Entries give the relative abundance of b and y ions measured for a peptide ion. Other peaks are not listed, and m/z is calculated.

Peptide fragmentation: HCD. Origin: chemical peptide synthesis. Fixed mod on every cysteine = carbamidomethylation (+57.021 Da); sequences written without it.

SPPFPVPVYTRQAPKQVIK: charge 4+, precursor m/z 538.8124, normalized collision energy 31
[147.113,8] "y1"
[185.092,29] "b2"
[244.166,2] "y4²⁺"
[260.197,5] "y2"
[282.145,5] "b3"
[359.265,2] "y3"
[429.213,9] "b4"
[487.324,1] "y4"
[509.972,35] "y13³⁺"
[526.266,8] "b5"
[542.995,1] "y14³⁺"
[575.345,13] "y15³⁺"
[584.862,2] "y10²⁺"
[621.338,1] "b11²⁺"
[624.368,8] "y16³⁺"
[625.334,4] "b6"
[656.719,10] "y17³⁺"
[666.393,13] "y11²⁺"
[689.070,1] "y18³⁺"
[712.472,3] "y6"
[715.928,6] "y12²⁺"
[764.454,100] "y13²⁺"
[813.988,7] "y14²⁺"
[862.515,80] "y15²⁺"
[936.049,4] "y16²⁺"

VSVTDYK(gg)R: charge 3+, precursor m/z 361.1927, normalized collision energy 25
[175.119,9] "y1"
[187.108,40] "b2"
[290.664,3] "y3²⁺"
[348.177,2] "y4²⁺"
[398.701,22] "y5²⁺"
[417.257,11] "y2"
[448.235,4] "y6²⁺"
[454.230,5] "b7²⁺"
[491.751,3] "y7²⁺"
[502.251,1] "b5"
[580.320,27] "y3"
[695.347,43] "y4"
[796.395,100] "y5"

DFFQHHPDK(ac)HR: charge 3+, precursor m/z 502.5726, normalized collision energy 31
[175.119,15] "y1"
[241.645,3] "y3²⁺"
[263.103,18] "b2"
[312.178,4] "y2"
[347.685,36] "y5²⁺"
[410.171,2] "b3"
[416.215,21] "y6²⁺"
[482.283,21] "y3"
[484.744,27] "y7²⁺"
[548.773,8] "y8²⁺"
[597.310,12] "y4"
[622.308,68] "y9²⁺"
[675.289,5] "b5"
[694.363,100] "y5"
[695.842,3] "y10²⁺"
[812.347,4] "b6"
[831.422,28] "y6"
[968.481,6] "y7"